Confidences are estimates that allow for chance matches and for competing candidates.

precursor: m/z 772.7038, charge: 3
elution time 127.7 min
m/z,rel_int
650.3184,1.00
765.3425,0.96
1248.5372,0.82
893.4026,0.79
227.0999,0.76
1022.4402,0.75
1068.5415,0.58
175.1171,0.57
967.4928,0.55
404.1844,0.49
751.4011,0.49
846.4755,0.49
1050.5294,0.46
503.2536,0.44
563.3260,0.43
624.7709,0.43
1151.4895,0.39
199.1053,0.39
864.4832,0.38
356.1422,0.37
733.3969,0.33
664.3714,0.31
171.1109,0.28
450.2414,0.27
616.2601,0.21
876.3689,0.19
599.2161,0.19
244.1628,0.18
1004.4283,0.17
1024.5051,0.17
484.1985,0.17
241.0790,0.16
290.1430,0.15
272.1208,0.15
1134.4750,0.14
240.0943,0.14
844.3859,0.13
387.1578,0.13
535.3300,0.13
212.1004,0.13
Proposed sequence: ALGAHLTSICTPEEQDFVNDR
Est. probability: 99%
Modifications: none | Calculated mass: 2315.0852 Da | Precursor error: +1.9 ppm | Share of listed intensity explained: 91% | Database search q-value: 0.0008 | Protein match: Brevican core protein (Bcan, P55068) | Protein positions: 694-714 | Measured neutral mass: 2315.090 Da
Ions assigned: 175.1171 -> y1+, 290.1430 -> y2+, 404.1844 -> y3+, 503.2536 -> y4+, 650.3184 -> y5+, 765.3425 -> y6+, 893.4026 -> y7+, 1022.4402 -> y8+, 1151.4895 -> y9+, 1248.5372 -> y10+, 624.7709 -> y10++, 450.2414 -> b5+, 563.3260 -> b6+, 664.3714 -> b7+, 751.4011 -> b8+, 864.4832 -> b9+, 967.4928 -> b10+, 1068.5415 -> b11+, 387.1578 -> y3-NH3+, 876.3689 -> y7-NH3+, 1004.4283 -> y8-H2O+, 616.2601 -> y10-NH3++, 733.3969 -> b8-H2O+, 846.4755 -> b9-H2O+, 1050.5294 -> b11-H2O+, 535.3300 -> a6+, 171.1109 -> internal LG, 199.1053 -> internal TP, 227.0999 -> internal PE, 356.1422 -> internal PEE, 484.1985 -> internal PEEQ

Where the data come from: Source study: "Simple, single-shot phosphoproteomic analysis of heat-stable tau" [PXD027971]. Species in the dataset: Macaca mulatta and Rattus norvegicus. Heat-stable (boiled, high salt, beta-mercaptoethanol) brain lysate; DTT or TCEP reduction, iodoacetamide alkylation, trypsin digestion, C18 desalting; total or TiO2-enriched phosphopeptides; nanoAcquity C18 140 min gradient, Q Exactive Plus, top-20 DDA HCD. Digestion enzyme: trypsin.